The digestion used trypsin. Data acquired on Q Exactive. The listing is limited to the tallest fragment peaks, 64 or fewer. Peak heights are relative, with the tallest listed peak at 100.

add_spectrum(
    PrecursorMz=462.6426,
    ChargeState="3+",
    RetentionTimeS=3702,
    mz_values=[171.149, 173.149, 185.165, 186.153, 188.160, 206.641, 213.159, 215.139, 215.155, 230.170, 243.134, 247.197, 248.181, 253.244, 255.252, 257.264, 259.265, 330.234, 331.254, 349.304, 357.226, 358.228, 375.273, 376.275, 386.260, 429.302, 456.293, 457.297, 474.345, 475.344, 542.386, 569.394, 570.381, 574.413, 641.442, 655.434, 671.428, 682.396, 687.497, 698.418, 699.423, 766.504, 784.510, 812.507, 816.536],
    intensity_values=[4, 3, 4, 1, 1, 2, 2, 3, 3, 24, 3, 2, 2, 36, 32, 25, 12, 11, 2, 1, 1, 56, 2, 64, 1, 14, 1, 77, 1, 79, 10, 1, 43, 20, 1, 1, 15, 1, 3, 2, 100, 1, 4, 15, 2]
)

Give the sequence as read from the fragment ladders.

Precursor at m/z 462.6426 and 3+, hence neutral mass 1384.906 Da.

y ladder as read from the C-terminus, with water plus a proton (19.018) as the base:
y1 376.275: +357.257 = K(+229.16)
y2 475.344: +99.069 = V
y3 574.413: +99.069 = V
y4 687.497: +113.084 = L/I
y5 816.536: +129.039 = E
The gap from the last y ion to the whole peptide (MH+) is 569.38, which corresponds to unidentified residues

The b ladder begins at 1.007 (a proton) and is read from the N-terminus:
b1 358.228: +357.221 = Q with the terminal +229.16
b2 457.297: +99.069 = V
b3 570.381: +113.084 = L/I
b4 699.423: +129.042 = E
b5 812.507: +113.084 = L/I
Last b ion to whole peptide (MH+, less water): 555.40 = unidentified residues

So the match is (tmt)-QVIELVVK(tmt), and its mass works out to 1384.906 Da. These steps cannot tell L from I.

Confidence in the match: very strong, 99%
Interpreted peaks:
internal VI-CO	185.165
internal VI	213.159
internal IE-CO	215.139
intact tag	230.170
internal IE	243.134
a1	330.234
b1	358.228
y1	376.275
a2	429.302
b2	457.297
y2	475.344
a3	542.386
b3	570.381
y3	574.413
a4	671.428
b4-NH3	682.396
y4	687.497
b4	699.423
a5	784.510
b5	812.507
y5	816.536